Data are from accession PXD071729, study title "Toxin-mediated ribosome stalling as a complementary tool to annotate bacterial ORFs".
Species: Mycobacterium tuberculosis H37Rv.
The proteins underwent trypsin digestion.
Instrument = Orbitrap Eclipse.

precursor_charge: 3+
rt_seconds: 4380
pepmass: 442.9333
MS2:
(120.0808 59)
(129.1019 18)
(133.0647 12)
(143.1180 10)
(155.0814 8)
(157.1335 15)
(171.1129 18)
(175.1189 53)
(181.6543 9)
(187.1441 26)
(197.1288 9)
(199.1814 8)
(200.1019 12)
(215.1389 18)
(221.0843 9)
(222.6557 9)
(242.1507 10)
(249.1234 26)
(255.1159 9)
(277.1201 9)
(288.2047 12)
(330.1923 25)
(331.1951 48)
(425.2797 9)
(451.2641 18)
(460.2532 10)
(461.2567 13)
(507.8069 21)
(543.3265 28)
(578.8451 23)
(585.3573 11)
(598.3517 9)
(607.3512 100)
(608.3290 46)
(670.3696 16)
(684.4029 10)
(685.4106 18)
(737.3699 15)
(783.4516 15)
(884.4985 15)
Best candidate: LGAALTIQDLRR, probability 0.99
Precursor mass error: +0.1 ppm; Bond coverage: 7 of 11; Source protein: Putative L-lactate dehydrogenase (lldD, P9WND5); Protein positions: 31-42; Taxon: Mycobacterium tuberculosis; Precursor neutral mass: 1325.778 Da; Stretches of unproven order: T6-D9, L10-R11
Assignments: y1 = 175.1189, y3^2+ = 222.6557, y7^2+ = 451.2641, y8^2+ = 507.8069, y9^2+ = 543.3265, y10^2+ = 578.8451, y11^2+ = 607.3512, b2 = 171.1129, b3 = 242.1507, y5-NH3 = 670.3696, y6-NH3 = 783.4516, y7-NH3 = 884.4985, y11-H2O^2+ = 598.3517, a2 = 143.1180, internal-LT-CO = 187.1441, internal-LT-H2O = 197.1288, internal-GAA = 200.1019, internal-LT = 215.1389